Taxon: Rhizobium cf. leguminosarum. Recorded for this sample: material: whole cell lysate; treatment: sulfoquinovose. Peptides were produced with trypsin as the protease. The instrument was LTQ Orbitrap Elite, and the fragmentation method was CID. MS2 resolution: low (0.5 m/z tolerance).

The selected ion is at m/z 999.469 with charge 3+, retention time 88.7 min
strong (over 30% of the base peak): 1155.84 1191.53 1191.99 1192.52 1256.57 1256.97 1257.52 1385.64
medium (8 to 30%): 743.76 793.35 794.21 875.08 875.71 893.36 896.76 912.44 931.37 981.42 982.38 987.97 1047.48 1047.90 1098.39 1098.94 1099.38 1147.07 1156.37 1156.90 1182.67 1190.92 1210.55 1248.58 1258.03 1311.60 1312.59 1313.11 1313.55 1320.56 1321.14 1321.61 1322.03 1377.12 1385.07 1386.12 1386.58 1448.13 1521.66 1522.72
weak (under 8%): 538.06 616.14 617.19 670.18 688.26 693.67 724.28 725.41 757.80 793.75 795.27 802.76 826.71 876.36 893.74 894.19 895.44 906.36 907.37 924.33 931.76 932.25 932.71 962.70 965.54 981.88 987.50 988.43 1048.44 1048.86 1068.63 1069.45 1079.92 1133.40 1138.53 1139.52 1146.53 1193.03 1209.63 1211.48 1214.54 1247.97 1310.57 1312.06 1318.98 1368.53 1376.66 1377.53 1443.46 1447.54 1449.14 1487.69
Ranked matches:
1. LNEQMADTTMIYVTHDQVEAMTLADR (90%)
Formula: C125H202N34O45S3
Matched intensity: 28%
Cleavages seen: 12 of 25
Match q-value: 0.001
Order taken from the database: L1-N2, T9-M10, I11-Y12, H15-V18, E19-R26
Identified fragments:
1191.53  y21^2+
1256.97  y22^2+
1155.84  y20^2+
1385.64  y12
875.08  y15^2+ or b15^2+
1098.39  y19^2+
1047.90  y18^2+
743.76  y13^2+
931.37  y16^2+
1320.56  y23^2+
1248.58  y11 or b11
1385.07  y24^2+
793.35  y14^2+
906.36  y8